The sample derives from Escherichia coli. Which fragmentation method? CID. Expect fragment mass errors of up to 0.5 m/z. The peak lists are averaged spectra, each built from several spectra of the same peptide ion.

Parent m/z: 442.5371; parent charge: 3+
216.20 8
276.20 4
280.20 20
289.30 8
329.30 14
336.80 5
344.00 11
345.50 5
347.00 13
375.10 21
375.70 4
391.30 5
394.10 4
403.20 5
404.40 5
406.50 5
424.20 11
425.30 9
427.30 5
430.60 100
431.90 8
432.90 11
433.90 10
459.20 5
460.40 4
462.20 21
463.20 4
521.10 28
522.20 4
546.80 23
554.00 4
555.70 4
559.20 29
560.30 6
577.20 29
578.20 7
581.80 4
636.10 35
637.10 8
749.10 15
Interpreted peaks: 636.10 = b6, 577.20 = y5, 559.20 = y5-H2O, 521.10 = b5, 546.80 = y10-H2O^2, 375.10 = b7^2, 462.20 = y4, 749.10 = b7, 347.00 = y3, 432.90 = b8^2, 637.10 = b6 M+1, 578.20 = y5 M+1, 560.30 = y5-H2O M+1, 345.50 = y6^2, 403.20 = y7^2, 276.20 = y2, 463.20 = y4 M+1, 522.20 = b5 M+1, 555.70 = y10^2
Sequence: SQFASDLDDATR
Certainty: confident, 99%
Other candidates: none close
Elemental formula: C54H84N16O23 | Calculated monoisotopic mass: 1324.5895 Da | Bonds covered: 7 of 11 | From protein: ATP synthase subunit alpha (atpA, P0ABB0) | Residues: 407-418 | Protein's organism: Escherichia coli | Order not fixed by the main ion series: S1-Q2, F3-S5, T11-R12